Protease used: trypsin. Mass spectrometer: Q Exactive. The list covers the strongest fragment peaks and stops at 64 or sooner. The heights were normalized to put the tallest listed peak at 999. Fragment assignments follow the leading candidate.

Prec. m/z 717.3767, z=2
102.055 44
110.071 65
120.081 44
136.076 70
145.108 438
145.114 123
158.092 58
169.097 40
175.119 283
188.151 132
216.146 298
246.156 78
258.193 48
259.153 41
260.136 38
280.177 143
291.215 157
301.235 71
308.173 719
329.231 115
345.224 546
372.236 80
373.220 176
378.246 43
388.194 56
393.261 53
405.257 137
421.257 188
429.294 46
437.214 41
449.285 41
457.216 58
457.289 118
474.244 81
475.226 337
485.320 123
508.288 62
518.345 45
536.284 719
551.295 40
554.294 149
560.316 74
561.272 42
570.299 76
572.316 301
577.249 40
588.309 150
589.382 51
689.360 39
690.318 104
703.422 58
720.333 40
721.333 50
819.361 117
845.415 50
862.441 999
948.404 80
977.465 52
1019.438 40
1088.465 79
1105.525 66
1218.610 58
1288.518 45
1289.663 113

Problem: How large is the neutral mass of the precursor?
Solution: Computed: 1432.739 Da. Method: (m/z − 1.00728) × 2.

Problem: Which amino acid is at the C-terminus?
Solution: Arginine (R).

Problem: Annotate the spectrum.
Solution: {"y8": 862.441, "y3": 345.224, "tag ion": 145.108, "b4": 572.316, "b1": 216.146, "y1": 175.119, "a1": 188.151, "b3": 457.289, "b2": 329.231, "a2": 301.235, "y10": 1105.525, "y1-NH3": 158.092, "y11": 1218.610, "y9": 977.465, "y8-NH3": 845.415, "a3": 429.294, "F immonium": 120.081}

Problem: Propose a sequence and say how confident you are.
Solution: [+144.1021]-AIQDPAFSDGIR
ID confidence: 99%
Not ruled out: n/a

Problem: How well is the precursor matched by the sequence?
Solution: Compared with the calculated m/z (717.3789), the error amounts to -3.1 ppm.